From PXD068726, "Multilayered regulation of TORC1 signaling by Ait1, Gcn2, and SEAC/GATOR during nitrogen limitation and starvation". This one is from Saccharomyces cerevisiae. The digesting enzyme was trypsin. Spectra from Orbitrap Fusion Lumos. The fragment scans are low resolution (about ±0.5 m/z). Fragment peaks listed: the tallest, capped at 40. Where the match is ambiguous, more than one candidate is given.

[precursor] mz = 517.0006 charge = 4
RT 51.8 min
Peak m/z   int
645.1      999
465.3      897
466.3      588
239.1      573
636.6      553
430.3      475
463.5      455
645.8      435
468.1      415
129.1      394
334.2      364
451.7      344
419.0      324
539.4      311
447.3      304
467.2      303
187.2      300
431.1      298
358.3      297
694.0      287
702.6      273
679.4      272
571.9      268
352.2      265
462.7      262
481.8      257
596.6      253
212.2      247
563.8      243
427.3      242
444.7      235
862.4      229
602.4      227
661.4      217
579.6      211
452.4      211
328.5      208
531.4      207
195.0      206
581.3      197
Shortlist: {"HTILVDPNNRQHDS[+79.9663]PNK": "99%"}
PTMs: phosphorylation on S14 | Calculated monoisotopic mass: 2063.9538 Da | Explained intensity: 42% | Organism: Saccharomyces cerevisiae | Neutral mass: 2063.973 Da | Residues the ladder does not order: H1-T2, V5-D6, P7-N9, Q11-S14, N16-K17
Annotation: y3 at 358.3, y8^2 at 531.4, y11^2 at 694.0, b2 at 239.1, b3 at 352.2, b4 at 465.3, b6 at 679.4, b10^2 at 581.3, b15^3 at 602.4, y1-18 at 129.1, y4-98 at 427.3, b3-18 at 334.2, b4-18 at 447.3, b6-18 at 661.4, b11^3 or y11-98^3 at 430.3, y9-98^2 or y14-98^3 at 539.4, b10-18^2 or y14^3 at 571.9